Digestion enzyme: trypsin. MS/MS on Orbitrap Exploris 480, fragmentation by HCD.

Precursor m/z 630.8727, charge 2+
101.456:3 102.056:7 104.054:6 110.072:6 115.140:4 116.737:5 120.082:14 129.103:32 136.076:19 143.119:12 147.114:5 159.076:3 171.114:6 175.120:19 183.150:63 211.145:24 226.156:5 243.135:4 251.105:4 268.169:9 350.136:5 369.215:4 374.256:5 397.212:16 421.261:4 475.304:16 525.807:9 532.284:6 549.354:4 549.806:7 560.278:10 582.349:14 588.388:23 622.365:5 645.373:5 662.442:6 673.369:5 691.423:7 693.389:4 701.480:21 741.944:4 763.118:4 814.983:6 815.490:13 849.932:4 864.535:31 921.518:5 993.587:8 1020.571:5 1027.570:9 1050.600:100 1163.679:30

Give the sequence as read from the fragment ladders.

The precursor, m/z 630.8727 with charge state 2+, has neutral mass 1259.731 Da.

y ions: C-terminus first, starting mass water plus a proton (19.018):
y1 175.120: +156.102 = R
y3 374.256: +199.136 = a gap, perhaps A + K
y4 475.304: +101.048 = T
y5 588.388: +113.084 = L/I
y6 701.480: +113.092 = L/I
y7 864.535: +163.055 = Y
y8 993.587: +129.052 = E
y9 1050.600: +57.013 = G
y10 1163.679: +113.079 = L/I
Step from the last y ion to MH+: 97.06 = P

Starting from a proton (1.007), the b series reads from the N-terminus:
b2 211.145: +210.138 = a gap, perhaps L/I + P
b3 268.169: +57.024 = G
b4 397.212: +129.043 = E
b5 560.278: +163.066 = Y
b6 673.369: +113.091 = L/I

Together the steps give PLGEYLLT[gap 199.136]R, with each open stretch written as its mass. L is written for L/I.

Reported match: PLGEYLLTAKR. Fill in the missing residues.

The gap of 199.136 is AK, calculated 199.132.
The peptide's calculated mass is 1259.724 Da.

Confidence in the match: 99%
Fragment assignments:
mz,ion
102.056,imm. E
136.076,imm. Y
143.119,internal-LG-CO
171.114,internal-LG
175.120,y1
183.150,a2
211.145,b2
268.169,b3
350.136,internal-GEY
369.215,a4
374.256,y3
397.212,b4
475.304,y4
525.807,y9++
532.284,a5
560.278,b5
582.349,y10++
588.388,y5
622.365,prec-NH3++
673.369,b6
701.480,y6
864.535,y7
993.587,y8
1050.600,y9
1163.679,y10